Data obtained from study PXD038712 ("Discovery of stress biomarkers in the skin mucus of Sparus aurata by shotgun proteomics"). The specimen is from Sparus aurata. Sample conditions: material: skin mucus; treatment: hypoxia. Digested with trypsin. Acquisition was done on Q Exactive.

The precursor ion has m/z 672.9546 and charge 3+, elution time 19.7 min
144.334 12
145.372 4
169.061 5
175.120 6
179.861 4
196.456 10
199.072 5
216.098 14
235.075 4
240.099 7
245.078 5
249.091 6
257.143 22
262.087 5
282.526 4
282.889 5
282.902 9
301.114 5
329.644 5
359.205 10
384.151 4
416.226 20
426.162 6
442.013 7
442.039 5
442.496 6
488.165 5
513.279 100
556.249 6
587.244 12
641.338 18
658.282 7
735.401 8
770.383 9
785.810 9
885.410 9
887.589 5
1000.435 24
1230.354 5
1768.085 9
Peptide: SQQGDAAGSSQDDEQPGPSR
Reliability: 99%
Modifications: none | Chemical formula: C77H121N27O37 | Calculated monoisotopic mass: 2015.8417 Da | Explained intensity: 66% | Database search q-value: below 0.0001 | Protein: RNA polymerase II subunit A C-terminal domain phosphatase (CTDP1, A0A671TIJ7) | Protein positions: 816-835 | Taxon: Sparus aurata | Observed mass: 2015.842 Da | Residues whose order the peaks leave open: S1-Q2, Q3-A6, G8-Q11, P18-S19
Assignments: 513.279 is y5 | 1000.435 is y9 | 257.143 is y5++ | 416.226 is y4 | 641.338 is y6 | 216.098 is b2 | 587.244 is b6 | 359.205 is y3 | 885.410 is y8 | 770.383 is y7 | 658.282 is b7 | 175.120 is y1 | 301.114 is int(QGD) | 245.078 is int(DE) | 488.165 is int(QDDE) | 199.072 is b2-NH3 | 384.151 is b4-NH3